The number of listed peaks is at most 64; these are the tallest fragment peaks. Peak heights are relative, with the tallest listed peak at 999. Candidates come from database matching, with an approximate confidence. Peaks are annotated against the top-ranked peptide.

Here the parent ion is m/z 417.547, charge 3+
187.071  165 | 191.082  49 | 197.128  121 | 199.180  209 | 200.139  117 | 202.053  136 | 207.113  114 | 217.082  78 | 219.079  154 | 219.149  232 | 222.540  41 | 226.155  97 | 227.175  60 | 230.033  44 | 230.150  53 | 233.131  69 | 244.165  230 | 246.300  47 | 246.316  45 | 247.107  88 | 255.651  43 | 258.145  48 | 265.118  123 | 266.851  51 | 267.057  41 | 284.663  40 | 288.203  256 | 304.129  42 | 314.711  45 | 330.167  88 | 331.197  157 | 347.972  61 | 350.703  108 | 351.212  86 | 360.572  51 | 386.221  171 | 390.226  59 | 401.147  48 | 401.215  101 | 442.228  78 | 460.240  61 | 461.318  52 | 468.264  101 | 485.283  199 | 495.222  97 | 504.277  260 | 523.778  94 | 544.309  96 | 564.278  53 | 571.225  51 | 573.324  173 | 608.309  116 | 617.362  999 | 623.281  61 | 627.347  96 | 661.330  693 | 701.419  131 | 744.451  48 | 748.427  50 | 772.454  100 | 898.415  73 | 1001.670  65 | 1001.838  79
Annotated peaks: y2 +PK 244.165 | y3 +S 331.197 | y4 +E 460.240 | y5 +L 573.324 | y6 +K 701.419 | y6^2 351.212 | y7 +A 772.454 | y8^2 +Y 468.264 | b2 +DA 187.071 | y2-18 226.155 | y4-18 442.228 | y9-18^2 523.778
Assignment: DAEYAKLESPK (almost certain)
Mods: none
Formula: C55H87N13O20
Residues the ladder does not order: D1-A2, P10-K11

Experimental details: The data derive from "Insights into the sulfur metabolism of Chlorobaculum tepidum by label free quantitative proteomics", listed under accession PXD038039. Biological source: Chlorobaculum tepidum TLS. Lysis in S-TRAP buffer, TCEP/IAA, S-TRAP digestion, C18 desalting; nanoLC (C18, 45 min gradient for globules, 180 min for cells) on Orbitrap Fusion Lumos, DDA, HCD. Conditions of this sample: material: whole cell lysate; time: 40 hours post incubation. The protease used was trypsin. Dissociation method: HCD.